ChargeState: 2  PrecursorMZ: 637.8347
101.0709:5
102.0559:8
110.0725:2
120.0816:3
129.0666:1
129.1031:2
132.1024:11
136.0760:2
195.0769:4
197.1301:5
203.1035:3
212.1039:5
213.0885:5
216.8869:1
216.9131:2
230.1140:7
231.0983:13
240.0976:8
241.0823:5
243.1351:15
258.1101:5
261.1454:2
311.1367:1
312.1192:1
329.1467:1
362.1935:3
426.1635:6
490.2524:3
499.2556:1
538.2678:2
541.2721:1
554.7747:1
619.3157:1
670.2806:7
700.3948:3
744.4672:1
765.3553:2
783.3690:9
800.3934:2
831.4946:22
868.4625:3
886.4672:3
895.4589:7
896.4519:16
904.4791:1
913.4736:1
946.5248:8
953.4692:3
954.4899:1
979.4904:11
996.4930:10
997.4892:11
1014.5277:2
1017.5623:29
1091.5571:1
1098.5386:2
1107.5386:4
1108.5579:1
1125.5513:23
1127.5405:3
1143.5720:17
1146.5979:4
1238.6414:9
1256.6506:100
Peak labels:
m/z 132.10: y1 +I
m/z 261.15: y2 +E
m/z 362.19: y3 +T
m/z 744.47: y6 +RLL
m/z 831.49: y7 +S
m/z 946.52: y8 +D
m/z 1017.56: y9 +A
m/z 1146.60: y10 +E
m/z 258.11: b2 +QE
m/z 329.15: b3 +A
m/z 800.39: b7
m/z 913.47: b8 +L
m/z 1014.53: b9 +T
m/z 1143.57: b10 +E
m/z 243.14: y2-H2O
m/z 240.10: b2-H2O
m/z 241.08: b2-NH3
m/z 311.14: b3-H2O
m/z 312.12: b3-NH3
m/z 426.16: b4-H2O
m/z 670.28: b6-NH3
m/z 783.37: b7-NH3
m/z 895.46: b8-H2O
m/z 896.45: b8-NH3
m/z 997.49: b9-NH3
m/z 499.26: b9-NH3 2+
m/z 1125.55: b10-H2O
m/z 101.07: a1
m/z 230.11: a2
m/z 203.10: int TE-CO
m/z 213.09: int TE-H2O
m/z 231.10: int TE
m/z 102.06: immonium E
Possible peptides:
  QEADSRLLTEI: confident, 99%
Modified residues: none
Elemental formula: C53H91N15O21
Matched intensity: 57%
Bond coverage: 9 of 10
Protein match: Midasin (MDN1, Q9NU22)
Protein's organism: Homo sapiens
Observed mass: 1273.655 Da
Residues the ladder does not order: R6-L7

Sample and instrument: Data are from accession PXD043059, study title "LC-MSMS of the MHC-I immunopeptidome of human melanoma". The sample originates from Homo sapiens. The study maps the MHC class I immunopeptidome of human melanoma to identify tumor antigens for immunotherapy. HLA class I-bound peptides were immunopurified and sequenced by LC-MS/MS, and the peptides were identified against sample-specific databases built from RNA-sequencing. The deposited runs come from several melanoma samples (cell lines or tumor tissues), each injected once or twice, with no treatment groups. The sample: extract: MHC class I immunoprecipitated peptides. The peptides were not produced by a protease digestion step. The spectra were recorded on orbitrap.